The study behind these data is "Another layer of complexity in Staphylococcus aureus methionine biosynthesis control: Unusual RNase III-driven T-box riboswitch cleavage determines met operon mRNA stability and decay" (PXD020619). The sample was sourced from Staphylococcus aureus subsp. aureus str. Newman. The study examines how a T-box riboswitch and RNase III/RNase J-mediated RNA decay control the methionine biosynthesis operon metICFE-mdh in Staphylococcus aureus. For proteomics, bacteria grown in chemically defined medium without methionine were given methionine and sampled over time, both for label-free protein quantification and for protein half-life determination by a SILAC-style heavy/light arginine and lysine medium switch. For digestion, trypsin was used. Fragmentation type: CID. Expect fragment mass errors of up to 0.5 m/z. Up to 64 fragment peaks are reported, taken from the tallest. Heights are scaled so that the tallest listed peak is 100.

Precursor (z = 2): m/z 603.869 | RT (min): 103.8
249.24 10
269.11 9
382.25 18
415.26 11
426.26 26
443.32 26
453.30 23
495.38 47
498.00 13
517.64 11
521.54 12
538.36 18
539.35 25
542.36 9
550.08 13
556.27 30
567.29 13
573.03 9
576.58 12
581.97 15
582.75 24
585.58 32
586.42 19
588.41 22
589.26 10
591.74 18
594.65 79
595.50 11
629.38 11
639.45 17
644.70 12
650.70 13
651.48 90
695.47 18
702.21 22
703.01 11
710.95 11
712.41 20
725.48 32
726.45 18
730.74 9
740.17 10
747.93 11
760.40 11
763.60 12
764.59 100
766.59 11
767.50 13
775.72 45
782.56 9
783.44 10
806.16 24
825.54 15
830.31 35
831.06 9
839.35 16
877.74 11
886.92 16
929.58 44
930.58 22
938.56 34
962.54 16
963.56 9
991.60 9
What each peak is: y2 (269.11), y3 (382.25), y4 (495.38), y6 (651.48), y7 (764.59), y8 (877.74), y9 (991.60), b5 (443.32), b6 (556.27), b8 (712.41), b9 (825.54), b10 (938.56), b5-NH3 (426.26), b6-H2O (538.36), b6-NH3 (539.35), a5 (415.26), p-H2O(2+) (594.65)
Peptide: AGSNILGVILNK(+8.01)
Confidence: 99%
Mods: a heavy SILAC label on K12 | Molecular formula: C47[13C]6H95N13[15N]2O16 | Monoisotopic mass: 1205.7223 Da | Intensity explained: 42% | Bonds covered: 7 of 11 | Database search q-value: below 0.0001 | Protein's organism: Staphylococcus aureus | Order not fixed by the main ion series: A1-S3, G7-V8, N11-K12